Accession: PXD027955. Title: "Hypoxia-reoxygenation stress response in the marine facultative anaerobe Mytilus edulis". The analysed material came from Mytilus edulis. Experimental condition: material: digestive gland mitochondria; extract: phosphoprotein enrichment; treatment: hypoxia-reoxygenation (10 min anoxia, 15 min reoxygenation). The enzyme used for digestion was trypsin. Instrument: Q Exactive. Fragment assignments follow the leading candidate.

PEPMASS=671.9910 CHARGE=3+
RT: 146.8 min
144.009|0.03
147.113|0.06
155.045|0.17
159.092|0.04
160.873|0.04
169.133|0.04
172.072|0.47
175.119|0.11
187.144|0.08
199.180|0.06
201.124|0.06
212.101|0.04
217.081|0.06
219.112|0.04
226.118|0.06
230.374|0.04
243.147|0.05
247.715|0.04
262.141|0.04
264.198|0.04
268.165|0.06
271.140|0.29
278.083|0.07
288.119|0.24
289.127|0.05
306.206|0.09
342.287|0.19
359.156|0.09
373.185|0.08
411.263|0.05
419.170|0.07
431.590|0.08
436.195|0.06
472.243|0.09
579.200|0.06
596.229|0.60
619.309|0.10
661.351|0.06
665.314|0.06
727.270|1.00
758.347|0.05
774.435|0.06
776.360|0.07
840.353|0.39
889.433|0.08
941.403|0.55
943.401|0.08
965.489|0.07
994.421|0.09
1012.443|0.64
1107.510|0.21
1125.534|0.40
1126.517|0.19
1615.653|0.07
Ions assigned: y1+ = 175.12 | y3+ = 436.20 | y4+ = 596.23 | y5+ = 727.27 | y6+ = 840.35 | y7+ = 941.40 | y8+ = 1012.44 | y9+ = 1125.53 | b2+ = 172.07 | b3+ = 271.14 | b8+ = 776.36 | b9+ = 889.43 | y3-NH3+ = 419.17 | y4-NH3+ = 579.20 | y8-H2O+ = 994.42 | y9-H2O+ = 1107.51 | b2-NH3+ = 155.05 | b8-H2O+ = 758.35 | a3+ = 243.15 | TD internal = 217.08 | FA internal = 219.11 | ATD internal = 288.12 | ATDA internal = 359.16
Top candidate: GNVFATDAILATLMC(cam)C(cam)TR - 0.99
Modifications: carbamidomethylation on C15 and carbamidomethylation on C16 | Molecular formula: C84H140N24O27S3 | Monoisotopic mass: 2012.9482 Da | Share of listed intensity explained: 73% | Bonds covered: 11 of 17 | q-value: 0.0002 | Observed mass: 2012.951 Da | Stretches of unproven order: G1-N2, F4-A8, C16-T17